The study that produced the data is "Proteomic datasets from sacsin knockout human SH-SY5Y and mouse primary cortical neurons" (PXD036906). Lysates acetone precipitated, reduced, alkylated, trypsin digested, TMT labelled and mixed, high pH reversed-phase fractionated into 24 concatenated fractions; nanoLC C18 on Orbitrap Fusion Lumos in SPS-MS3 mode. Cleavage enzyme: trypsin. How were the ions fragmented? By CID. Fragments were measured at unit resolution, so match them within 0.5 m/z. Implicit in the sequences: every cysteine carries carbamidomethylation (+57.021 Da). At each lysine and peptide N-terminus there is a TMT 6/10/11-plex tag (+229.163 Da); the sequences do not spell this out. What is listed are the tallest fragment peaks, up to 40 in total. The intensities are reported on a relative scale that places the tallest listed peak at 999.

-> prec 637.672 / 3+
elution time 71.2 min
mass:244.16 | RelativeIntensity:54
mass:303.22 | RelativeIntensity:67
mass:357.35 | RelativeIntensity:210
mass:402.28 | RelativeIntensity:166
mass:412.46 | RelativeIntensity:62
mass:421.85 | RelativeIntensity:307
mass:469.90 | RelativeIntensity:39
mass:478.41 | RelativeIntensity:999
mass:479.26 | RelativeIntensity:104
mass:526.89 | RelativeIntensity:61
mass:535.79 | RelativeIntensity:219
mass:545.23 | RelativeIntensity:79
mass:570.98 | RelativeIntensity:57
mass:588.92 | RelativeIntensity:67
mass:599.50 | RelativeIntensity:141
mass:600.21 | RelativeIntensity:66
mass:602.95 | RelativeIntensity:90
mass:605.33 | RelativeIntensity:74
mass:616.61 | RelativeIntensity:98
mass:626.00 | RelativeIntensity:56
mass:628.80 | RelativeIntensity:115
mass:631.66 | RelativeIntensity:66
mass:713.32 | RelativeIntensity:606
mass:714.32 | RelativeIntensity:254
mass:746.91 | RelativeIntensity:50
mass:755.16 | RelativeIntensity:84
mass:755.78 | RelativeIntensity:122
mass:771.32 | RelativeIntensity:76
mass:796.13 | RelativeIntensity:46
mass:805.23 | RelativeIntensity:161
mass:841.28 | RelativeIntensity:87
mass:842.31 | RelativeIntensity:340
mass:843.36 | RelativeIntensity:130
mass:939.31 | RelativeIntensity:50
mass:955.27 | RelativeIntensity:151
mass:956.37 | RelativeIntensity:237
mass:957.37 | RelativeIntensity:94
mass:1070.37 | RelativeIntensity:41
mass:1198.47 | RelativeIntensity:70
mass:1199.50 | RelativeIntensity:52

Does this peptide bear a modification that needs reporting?
No, none to report.

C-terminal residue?
Arginine (R)

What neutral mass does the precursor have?
A neutral mass of 1909.994 Da follows from (m/z − 1.00728) × 3.

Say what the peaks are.
303.22	y2
402.28	y3
713.32	y6
357.35	y6++
841.28	y7
956.37	y8
570.98	y10++
545.23	b3
771.32	b5
842.31	b6
478.41	b7++
1070.37	b8
1198.47	b9
599.50	b9++
755.78	b12++
805.23	b13++
939.31	y8-NH3
631.66	p-H2O+++
714.32	y6 iso1
843.36	b6 iso1
957.37	y8 iso1
1199.50	b9 iso1

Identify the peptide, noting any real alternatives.
  VSEPEAIDQPDVVQR | 0.99

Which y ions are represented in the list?
y2, y3, y6, y7, y8 and y10.

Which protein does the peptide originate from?
Brefeldin A-inhibited guanine nucleotide-exchange protein 3 (Arfgef3, Q3UGY8), residues 547 to 561.

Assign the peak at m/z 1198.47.
Identity of m/z 1198.47: b9 - the first 9 residues (VSEPEAIDQ), charge 1+.